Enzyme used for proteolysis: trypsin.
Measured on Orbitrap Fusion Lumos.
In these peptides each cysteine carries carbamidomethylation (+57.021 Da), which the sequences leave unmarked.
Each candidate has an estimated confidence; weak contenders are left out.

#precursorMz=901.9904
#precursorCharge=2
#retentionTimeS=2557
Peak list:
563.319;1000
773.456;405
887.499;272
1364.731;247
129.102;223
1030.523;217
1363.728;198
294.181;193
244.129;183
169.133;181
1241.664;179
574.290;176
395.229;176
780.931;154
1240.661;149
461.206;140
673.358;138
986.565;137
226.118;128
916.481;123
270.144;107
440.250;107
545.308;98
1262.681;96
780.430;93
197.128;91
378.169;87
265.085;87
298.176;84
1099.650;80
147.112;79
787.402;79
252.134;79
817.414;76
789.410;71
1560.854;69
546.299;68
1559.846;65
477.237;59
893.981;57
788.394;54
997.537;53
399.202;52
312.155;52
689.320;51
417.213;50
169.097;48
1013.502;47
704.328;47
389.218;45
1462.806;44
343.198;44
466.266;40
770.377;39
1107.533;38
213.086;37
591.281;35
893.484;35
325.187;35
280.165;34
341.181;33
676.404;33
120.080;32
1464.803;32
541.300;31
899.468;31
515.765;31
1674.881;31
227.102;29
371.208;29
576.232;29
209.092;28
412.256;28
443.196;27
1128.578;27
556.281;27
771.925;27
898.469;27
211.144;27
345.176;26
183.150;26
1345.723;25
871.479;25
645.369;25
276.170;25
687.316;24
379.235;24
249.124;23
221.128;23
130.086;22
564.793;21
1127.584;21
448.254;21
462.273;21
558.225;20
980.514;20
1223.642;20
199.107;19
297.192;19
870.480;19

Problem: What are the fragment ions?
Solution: {"y_5": 563.319, "y_7": 773.456, "y_8": 887.499, "y_12 isotope": 1364.731, "y_1-H2O": 129.102, "b_9": 1030.523, "y_12": 1363.728, "y_2": 294.181, "b_2": 244.129, "internal-PV-CO": 169.133, "b_11 isotope": 1241.664, "internal-PVTM[+31.9898]L": 574.290, "y_3": 395.229, "y_14 2+ isotope": 780.931, "b_11": 1240.661, "internal-PVTM[+31.9898]": 461.206, "y_12-H2O 2+": 673.358, "y_9": 986.565, "b_2-H2O": 226.118, "b_8": 916.481, "internal-PAT": 270.144, "b_4": 440.250, "y_5-H2O": 545.308, "y_11": 1262.681, "y_14 2+": 780.430, "internal-PV": 197.128, "internal-TM[+31.9898]L": 378.169, "internal-TM[+31.9898]": 265.085, "internal-PVT": 298.176, "y_10": 1099.650, "y_1": 147.112, "internal-PAT-H2O": 252.134, "b_7": 817.414, "y_14 isotope": 1560.854, "y_14": 1559.846, "internal-VTM[+31.9898]L": 477.237, "prec-NH3 2+ isotope": 893.981, "internal-DPV": 312.155, "internal-PATF": 417.213, "internal-PA": 169.097, "b_9-NH3": 1013.502, "b_6": 704.328, "y_13": 1462.806, "y_4": 466.266, "internal-DP": 213.086, "prec-NH3 2+": 893.484, "internal-NPL": 325.187, "internal-PVT-H2O": 280.165, "b_3": 341.181, "y_6": 676.404, "imm. F": 120.080, "b_5": 541.300, "b_9 2+": 515.765, "y_15": 1674.881, "b_2-NH3": 227.102, "a_4": 412.256, "b_10 isotope": 1128.578, "b_8-H2O": 898.469, "internal-PL": 211.144, "internal-PL-CO": 183.150, "y_12-H2O": 1345.723, "y_2-H2O": 276.170, "internal-PLPA": 379.235, "internal-TF": 249.124, "internal-TF-CO": 221.128, "y_1-NH3": 130.086, "b_10": 1127.584, "y_4-H2O": 448.254, "b_11-NH3": 1223.642, "y_8-NH3": 870.480}

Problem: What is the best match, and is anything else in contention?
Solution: KDPVTM[+31.9898]LVNPLPATFK
Match probability: 90%
Other candidates: none close

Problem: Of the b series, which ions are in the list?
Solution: b2, b3, b4, b5, b6, b7, b8, b9, b10 and b11.

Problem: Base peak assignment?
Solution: The ion at m/z 563.319 is y_5, corresponding to the last 5 residues (PATFK), charge 1+.

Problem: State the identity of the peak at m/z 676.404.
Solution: m/z 676.404 is identified as y_6, representing the last 6 residues (LPATFK), charge 1+.

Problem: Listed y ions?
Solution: y1, y2, y3, y4, y5, y6, y7, y8, y9, y10, y11, y12, y13, y14 and y15.